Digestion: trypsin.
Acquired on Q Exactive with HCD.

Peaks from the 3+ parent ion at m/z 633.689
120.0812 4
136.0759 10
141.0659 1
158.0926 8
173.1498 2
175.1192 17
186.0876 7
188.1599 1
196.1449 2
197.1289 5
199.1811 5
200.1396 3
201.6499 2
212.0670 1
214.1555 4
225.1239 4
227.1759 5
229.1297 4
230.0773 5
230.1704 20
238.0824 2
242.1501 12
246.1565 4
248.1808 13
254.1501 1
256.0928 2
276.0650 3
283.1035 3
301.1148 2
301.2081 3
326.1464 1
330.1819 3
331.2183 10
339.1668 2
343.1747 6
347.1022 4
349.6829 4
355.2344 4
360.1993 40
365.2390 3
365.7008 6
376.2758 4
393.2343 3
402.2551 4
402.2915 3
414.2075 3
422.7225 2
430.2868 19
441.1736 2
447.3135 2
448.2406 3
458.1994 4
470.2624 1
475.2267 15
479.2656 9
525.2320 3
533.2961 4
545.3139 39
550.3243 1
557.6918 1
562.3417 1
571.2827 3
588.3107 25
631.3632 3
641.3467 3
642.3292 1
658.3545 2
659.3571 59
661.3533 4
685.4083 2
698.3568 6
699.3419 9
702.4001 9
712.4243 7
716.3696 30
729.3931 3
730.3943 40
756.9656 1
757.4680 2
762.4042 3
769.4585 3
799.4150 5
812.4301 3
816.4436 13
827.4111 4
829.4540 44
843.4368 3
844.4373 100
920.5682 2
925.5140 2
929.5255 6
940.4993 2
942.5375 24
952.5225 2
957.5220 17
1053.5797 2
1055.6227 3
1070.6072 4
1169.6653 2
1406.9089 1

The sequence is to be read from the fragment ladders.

With a charge of 3+, the precursor at m/z 633.689 amounts to 1898.045 Da as a neutral molecule.

y ladder, starting at 19.018 for water plus a proton, read from the C-terminus:
y1 175.1192: +156.1014 = R
y2 246.1565: +71.0373 = A
y3 360.1993: +114.0428 = N
y4 475.2267: +115.0274 = D
y5 588.3107: +113.0840 = L/I
y6 716.3696: +128.0589 = Q
y7 829.4540: +113.0844 = L/I
y8 942.5375: +113.0835 = L/I
y9 1055.6227: +113.0852 = L/I
y10 1169.6653: +114.0426 = N
The last y ion falls 729.39 short of MH+, which corresponds to a stretch of undetermined residues

b ions: N-terminus first, starting mass one proton (1.007):
b1 331.2183: +330.2110 = T with the terminal +229.16
b2 430.2868: +99.0685 = V
b3 545.3139: +115.0271 = D
b4 659.3571: +114.0432 = N
b5 730.3943: +71.0372 = A
b6 844.4373: +114.0430 = N
b7 957.5220: +113.0847 = L/I
b8 1070.6072: +113.0852 = L/I

Matched to (+229.16)-TVDNANILLQIDNAR, 1898.042 Da calc. The masses do not tell L from I, so that choice is not read from the ladders.

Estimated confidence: almost certain
Peaks accounted for:
175.12: y1
246.16: y2
360.20: y3
475.23: y4
588.31: y5
716.37: y6
829.45: y7
942.54: y8
1055.62: y9
1169.67: y10
331.22: b1
430.29: b2
545.31: b3
659.36: b4
730.39: b5
844.44: b6
957.52: b7
1070.61: b8
158.09: y1-NH3
229.13: y2-NH3
343.17: y3-NH3
458.20: y4-NH3
571.28: y5-NH3
698.36: y6-H2O
699.34: y6-NH3
349.68: y6-H2O++
812.43: y7-NH3
925.51: y8-NH3
641.35: b4-H2O
642.33: b4-NH3
827.41: b6-NH3
940.50: b7-NH3
1053.58: b8-NH3
402.29: a2
631.36: a4
702.40: a5
816.44: a6
929.53: a7
186.09: internal-NA
199.18: internal-IL-CO
214.16: internal-LQ-CO
227.18: internal-IL
230.08: internal-DN
242.15: internal-LQ
301.11: internal-DNA
355.23: internal-LLQ
470.26: internal-LQID
230.17: cleaved tag